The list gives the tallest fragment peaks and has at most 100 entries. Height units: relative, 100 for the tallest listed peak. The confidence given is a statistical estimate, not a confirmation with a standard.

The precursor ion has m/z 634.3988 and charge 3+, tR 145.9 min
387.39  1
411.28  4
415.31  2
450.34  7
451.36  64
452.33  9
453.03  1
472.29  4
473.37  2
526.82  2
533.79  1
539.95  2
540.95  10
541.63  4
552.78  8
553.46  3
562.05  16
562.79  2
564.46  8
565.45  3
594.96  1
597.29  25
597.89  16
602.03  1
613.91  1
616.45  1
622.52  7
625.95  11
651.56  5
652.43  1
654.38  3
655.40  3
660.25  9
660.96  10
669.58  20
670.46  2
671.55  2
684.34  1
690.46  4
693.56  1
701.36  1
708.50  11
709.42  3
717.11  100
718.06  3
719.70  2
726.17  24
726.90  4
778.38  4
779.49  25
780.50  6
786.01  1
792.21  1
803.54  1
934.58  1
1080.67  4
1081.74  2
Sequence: [TMTpro]-LTFIPGFIGSLK[TMTpro] - 99%
Chemical formula: C80[13C]14H151N15[15N]4O21 | Share of listed intensity explained: 75% | Cleavages seen: 6 of 11 | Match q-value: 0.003 | Protein: Erbin (ERBIN, Q96RT1) | Organism: Homo sapiens | Precursor neutral mass: 1900.175 Da | Residues the ladder does not order: L1-I4, P5-F7
Fragment assignments: 451.36 is y1 +K[TMTpro], 564.46 is y2 +L, 651.56 is y3 +S, 708.50 is y4 +G, 411.28 is y5(2+) +I, 562.05 is y8(2+) +PGF, 779.49 is b4, 1080.67 is b7 +PGF, 540.95 is b7(2+), 597.29 is b8(2+) +I, 625.95 is b9(2+) +G, 669.58 is b10(2+) +S, 726.17 is b11(2+) +L, 690.46 is y4-H2O, 717.11 is b11-H2O(2+), 452.33 is y1+i, 565.45 is y2+i, 652.43 is y3+i, 709.42 is y4+i, 780.50 is b4+i, 1081.74 is b7+i

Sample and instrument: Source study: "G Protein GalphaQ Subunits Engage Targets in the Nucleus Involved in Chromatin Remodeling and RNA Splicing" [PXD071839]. The sample was sourced from Homo sapiens. Sample details: strain: HEK293A; material: cells; extract: streptavidin pulldown of biotinylated proteins; multiplexed conditions: Galphaq(Q209L)-TurboID, Galphaq(wild type)-TurboID, TurboID-CaaX control. The protein sample was treated with trypsin for digestion. These are CID spectra acquired on Orbitrap Fusion. Fragment m/z values are accurate only to about 0.5.